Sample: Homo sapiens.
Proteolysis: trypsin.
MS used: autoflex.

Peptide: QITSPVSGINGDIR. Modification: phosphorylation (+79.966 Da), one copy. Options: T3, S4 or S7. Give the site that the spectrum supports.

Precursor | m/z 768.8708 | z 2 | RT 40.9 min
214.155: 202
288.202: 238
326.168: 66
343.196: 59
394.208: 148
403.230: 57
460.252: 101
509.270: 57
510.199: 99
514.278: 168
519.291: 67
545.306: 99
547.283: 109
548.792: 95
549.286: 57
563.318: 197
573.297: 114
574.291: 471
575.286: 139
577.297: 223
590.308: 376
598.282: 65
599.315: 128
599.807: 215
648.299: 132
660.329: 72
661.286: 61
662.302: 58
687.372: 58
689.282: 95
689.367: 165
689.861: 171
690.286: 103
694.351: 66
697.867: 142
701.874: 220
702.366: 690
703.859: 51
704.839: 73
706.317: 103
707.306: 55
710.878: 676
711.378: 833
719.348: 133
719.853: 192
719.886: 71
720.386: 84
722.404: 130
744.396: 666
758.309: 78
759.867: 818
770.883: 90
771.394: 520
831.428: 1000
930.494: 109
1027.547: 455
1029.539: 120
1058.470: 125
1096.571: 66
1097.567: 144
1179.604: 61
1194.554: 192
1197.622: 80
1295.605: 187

The evidence from b3 at 343.196 and y11 at 1194.554 fits S4 and not T3. S4, not S7, is consistent with y10^2 at 514.278, y8 at 831.428 and y10 at 1027.547. Result: site S4, QITS(+79.97)PVSGINGDIR.

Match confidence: 99%
Annotation:
288.202  y2
403.230  y3
460.252  y4
574.291  y5
687.372  y6
744.396  y7
831.428  y8
930.494  y9
1027.547  y10
514.278  y10^2
1194.554  y11
1295.605  y12
648.299  y12^2
704.839  y13^2
343.196  b3
510.199  b4
706.317  b6
1096.571  y11-H3PO4
548.792  y11-H3PO4^2
1197.622  y12-H3PO4
599.315  y12-H3PO4^2
326.168  b3-NH3
509.270  b5-H3PO4
689.282  b6-NH3
214.155  a2
719.886  parent-H3PO4^2
759.867  parent-H2O^2
720.386  parent-H3PO4^2+i